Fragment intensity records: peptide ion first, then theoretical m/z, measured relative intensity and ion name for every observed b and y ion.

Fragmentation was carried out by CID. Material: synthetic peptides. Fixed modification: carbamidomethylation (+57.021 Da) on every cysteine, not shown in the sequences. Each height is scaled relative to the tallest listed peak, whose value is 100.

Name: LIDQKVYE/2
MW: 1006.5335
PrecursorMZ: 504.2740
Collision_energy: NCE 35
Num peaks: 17
148.060 2 y1
227.175 26 b2
311.124 17 y2
333.676 2 y5++
342.202 5 b3
391.190 3 y6++
410.192 1 y3
430.747 6 b7++
447.732 7 y7++
470.261 3 b4
538.287 2 y4
598.356 2 b5
666.346 6 y5
697.424 17 b6
781.373 100 y6
860.488 16 b7
894.457 4 y7

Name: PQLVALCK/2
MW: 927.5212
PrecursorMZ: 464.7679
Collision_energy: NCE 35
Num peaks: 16
147.113 4 y1
226.119 51 b2
246.136 1 y4++
307.143 11 y2
339.203 24 b3
352.212 2 y6++
416.241 4 y7++
420.228 13 y3
438.271 12 b4
491.265 23 y4
509.308 5 b5
590.333 44 y5
622.392 8 b6
703.417 100 y6
782.423 6 b7
831.476 15 y7

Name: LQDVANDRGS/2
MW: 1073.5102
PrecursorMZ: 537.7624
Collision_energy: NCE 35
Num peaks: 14
242.150 35 b2
319.172 5 y3
357.177 24 b3
434.199 7 y4
456.245 21 b4
481.220 10 y9++
485.241 6 b9++
527.282 6 b5
548.242 20 y5
619.279 56 y6
641.325 2 b6
718.348 21 y7
756.352 3 b7
833.375 100 y8

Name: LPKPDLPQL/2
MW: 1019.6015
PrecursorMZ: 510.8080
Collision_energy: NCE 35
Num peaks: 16
211.144 4 b2
260.160 3 y2
339.239 12 b3
357.213 53 y3
381.231 4 b7++
436.292 36 b4
445.261 100 b8++
454.266 65 y8++
470.297 9 y4
551.319 15 b5
664.403 69 b6
682.377 18 y6
761.456 8 b7
810.472 11 y7
889.514 9 b8
907.525 7 y8

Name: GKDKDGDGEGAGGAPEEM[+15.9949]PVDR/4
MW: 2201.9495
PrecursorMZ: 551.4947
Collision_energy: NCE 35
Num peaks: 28
243.637 9 y4++
290.146 3 y2
317.155 9 y5++
381.676 6 y6++
382.167 3 b13+++
389.214 2 y3
405.846 2 b14+++
438.197 2 b15+++
451.696 1 b9++
481.211 5 b16+++
486.267 76 y4
494.724 42 y8++
515.725 3 b11++
524.225 12 b17+++
530.242 1 y9++
573.237 95 b18+++
608.265 100 b14++
633.302 10 y5
634.943 1 y19+++
638.611 1 b20+++
656.792 3 b15++
676.953 1 b21+++
721.313 41 b16++
744.325 1 y15++
762.345 5 y6
785.834 24 b17++
859.352 18 b18++
988.440 1 y8

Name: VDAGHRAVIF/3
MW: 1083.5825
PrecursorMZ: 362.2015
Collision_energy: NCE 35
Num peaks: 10
166.086 30 y1
215.103 5 b2
279.170 5 y2
318.664 1 b6++
354.183 10 b7++
403.717 37 b8++
435.751 15 y8++
460.259 100 b9++
493.264 58 y9++
806.427 2 b8

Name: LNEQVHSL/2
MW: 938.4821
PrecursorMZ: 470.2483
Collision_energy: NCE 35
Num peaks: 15
219.134 5 y2
228.134 25 b2
356.193 33 y3
357.177 20 b3
361.185 2 b6++
404.701 26 b7++
413.706 100 y7++
455.261 25 y4
485.235 4 b4
583.320 18 y5
584.304 14 b5
712.362 64 y6
721.363 7 b6
808.395 4 b7
826.405 14 y7